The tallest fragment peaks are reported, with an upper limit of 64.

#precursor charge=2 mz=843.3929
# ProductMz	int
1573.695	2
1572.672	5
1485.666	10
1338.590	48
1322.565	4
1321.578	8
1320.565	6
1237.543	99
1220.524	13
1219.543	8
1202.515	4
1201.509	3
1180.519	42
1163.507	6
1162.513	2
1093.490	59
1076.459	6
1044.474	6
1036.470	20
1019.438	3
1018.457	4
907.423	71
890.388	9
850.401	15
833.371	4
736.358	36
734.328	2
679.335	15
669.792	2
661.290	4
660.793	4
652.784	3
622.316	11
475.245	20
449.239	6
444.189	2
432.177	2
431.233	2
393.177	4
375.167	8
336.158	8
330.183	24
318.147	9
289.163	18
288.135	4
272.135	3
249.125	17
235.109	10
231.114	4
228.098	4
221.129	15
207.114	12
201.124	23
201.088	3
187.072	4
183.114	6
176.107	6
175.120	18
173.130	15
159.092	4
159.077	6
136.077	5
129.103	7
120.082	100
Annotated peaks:
ion	m/z
imm(F)	120.082
y(12)	1237.543
y(8)	907.423
y(10)	1093.490
y(13)	1338.590
y(11)	1180.519
y(6)	736.358
b(3)-H2O	330.183
b(2)	201.124
y(9)	1036.470
y(3)	475.245
y(2)	289.163
y(1)	175.120
internal FT	249.125
y(7)	850.401
internal FT-CO	221.129
a(2)	173.130
y(5)	679.335
y(12)-NH3	1220.524
internal SF-CO	207.114
y(4)	622.316
internal SF	235.109
y(14)	1485.666
y(8)-NH3	890.388
internal SFT-H2O	318.147
y(13)-NH3	1321.578
internal SFT	336.158
y(12)-H2O	1219.543
y(11)-NH3	1163.507
internal TG	159.077
b(2)-H2O	183.114
y(13)-H2O	1320.565
b(4)	449.239
y(10)-NH3	1076.459
internal SFTG	393.177
internal GE	187.072
imm(W)	159.092
y(13)-NH3++	661.290
y(13)-H2O++	660.793
y(7)-NH3	833.371
y(9)-H2O	1018.457
internal FT-H2O	231.114
y(9)-NH3	1019.438
y(2)-NH3	272.135
y(14)-H2O++	734.328
y(13)++	669.792
b(4)-H2O	431.233
y(11)-H2O	1162.513
Match: LSFTGSGEGNGGFWNR
How sure: secure
Modified residues: none | Theoretical neutral mass: 1684.7594 Da | Error: +7.0 ppm | Share of listed intensity explained: 92% | Measured neutral mass: 1684.771 Da | Order not fixed by the main ion series: L1-S2

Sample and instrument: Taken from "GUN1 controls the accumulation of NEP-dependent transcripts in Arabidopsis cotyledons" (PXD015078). The sample analysed here came from Arabidopsis thaliana. Experimental condition: strain: Col-0; genotype: wild type; material: seedlings (cotyledons); treatment: lincomycin; time: 6 days after sowing; extract: soluble protein fraction. For digestion, trypsin was used. Analysis was carried out on Q Exactive.